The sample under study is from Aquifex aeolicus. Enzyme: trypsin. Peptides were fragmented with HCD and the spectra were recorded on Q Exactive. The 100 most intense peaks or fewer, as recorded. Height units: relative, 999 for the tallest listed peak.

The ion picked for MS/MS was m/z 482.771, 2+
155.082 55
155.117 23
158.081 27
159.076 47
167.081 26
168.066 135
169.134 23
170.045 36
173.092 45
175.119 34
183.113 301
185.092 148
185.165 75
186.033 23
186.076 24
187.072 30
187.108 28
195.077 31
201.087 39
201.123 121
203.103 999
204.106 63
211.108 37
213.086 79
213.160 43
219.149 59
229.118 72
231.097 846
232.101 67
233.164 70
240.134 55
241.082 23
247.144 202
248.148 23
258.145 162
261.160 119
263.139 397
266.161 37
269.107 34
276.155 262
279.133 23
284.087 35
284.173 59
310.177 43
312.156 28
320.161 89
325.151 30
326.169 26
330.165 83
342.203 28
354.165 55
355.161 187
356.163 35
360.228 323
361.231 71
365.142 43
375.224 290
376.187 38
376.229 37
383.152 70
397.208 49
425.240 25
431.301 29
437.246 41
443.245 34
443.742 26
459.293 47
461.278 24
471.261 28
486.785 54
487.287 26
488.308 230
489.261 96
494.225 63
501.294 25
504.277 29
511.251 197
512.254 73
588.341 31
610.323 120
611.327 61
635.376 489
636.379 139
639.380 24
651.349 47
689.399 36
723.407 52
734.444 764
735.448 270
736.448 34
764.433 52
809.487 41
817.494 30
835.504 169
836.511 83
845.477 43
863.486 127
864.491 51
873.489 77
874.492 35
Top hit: TEVFLVEK, 99%
Modifications: none; Taxon: Aquifex aeolicus
Fragment matches: internal LV-CO = 185.165, internal EV-CO = 201.123, a_2 = 203.103, a_2 isotope = 204.106, internal EV-H2O = 211.108, b_2-H2O = 213.086, internal LV = 213.160, internal VF-CO = 219.149, internal EV = 229.118, b_2 = 231.097, b_2 isotope = 232.101, internal FL-CO = 233.164, internal VF = 247.144, internal VF isotope = 248.148, y_2-H2O = 258.145, internal FL = 261.160, y_2 = 276.155, b_3-H2O = 312.156, b_3 = 330.165, internal LVE = 342.203, internal VFL = 360.228, internal VFL isotope = 361.231, y_3 = 375.224, internal EVF = 376.187, y_3 isotope = 376.229, internal VFLV = 459.293, y_4 = 488.308, y_5 = 635.376, y_5 isotope = 636.379, y_6 = 734.444, y_6 isotope = 735.448, y_6 2nd isotope = 736.448, y_7-H2O = 845.477, y_7 = 863.486, y_7 isotope = 864.491